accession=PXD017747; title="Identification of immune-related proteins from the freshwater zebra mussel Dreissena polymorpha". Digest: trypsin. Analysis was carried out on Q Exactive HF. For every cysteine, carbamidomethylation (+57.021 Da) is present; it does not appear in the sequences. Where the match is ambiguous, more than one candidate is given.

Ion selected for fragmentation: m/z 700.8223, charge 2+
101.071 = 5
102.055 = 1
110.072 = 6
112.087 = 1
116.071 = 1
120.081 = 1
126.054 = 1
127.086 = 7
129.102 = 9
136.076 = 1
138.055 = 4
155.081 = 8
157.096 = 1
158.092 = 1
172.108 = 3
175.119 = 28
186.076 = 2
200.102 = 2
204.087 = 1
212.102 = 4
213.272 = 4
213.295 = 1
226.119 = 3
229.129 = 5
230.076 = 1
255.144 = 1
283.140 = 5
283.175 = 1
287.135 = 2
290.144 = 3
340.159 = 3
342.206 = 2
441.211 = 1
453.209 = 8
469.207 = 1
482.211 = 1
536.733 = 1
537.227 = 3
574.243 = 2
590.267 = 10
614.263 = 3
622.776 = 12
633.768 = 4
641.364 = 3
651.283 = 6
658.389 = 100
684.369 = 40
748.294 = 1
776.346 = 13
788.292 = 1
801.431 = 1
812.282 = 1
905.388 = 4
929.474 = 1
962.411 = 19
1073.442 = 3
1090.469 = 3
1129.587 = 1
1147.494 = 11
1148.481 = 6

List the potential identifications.
  VGPGQGEWHYDR | 99%

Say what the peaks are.
m/z 175.119: y1
m/z 290.144: y2
m/z 453.209: y3
m/z 590.267: y4
m/z 776.346: y5
m/z 905.388: y6
m/z 962.411: y7
m/z 1090.469: y8
m/z 1147.494: y9
m/z 574.243: y9++
m/z 622.776: y10++
m/z 651.283: y11++
m/z 157.096: b2
m/z 158.092: y1-NH3
m/z 1073.442: y8-NH3
m/z 536.733: y8-H2O++
m/z 537.227: y8-NH3++
m/z 614.263: y10-NH3++
m/z 129.102: a2
m/z 212.102: int GPG
m/z 283.140: int PGQ
m/z 340.159: int GPGQ
m/z 469.207: int PGQGE
m/z 101.071: Imm-Q
m/z 102.055: Imm-E
m/z 110.072: Imm-H
m/z 112.087: Imm-R-NH3
m/z 136.076: Imm-Y

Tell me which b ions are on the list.
b2.

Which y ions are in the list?
y1, y2, y3, y4, y5, y6, y7, y8, y9, y10 and y11.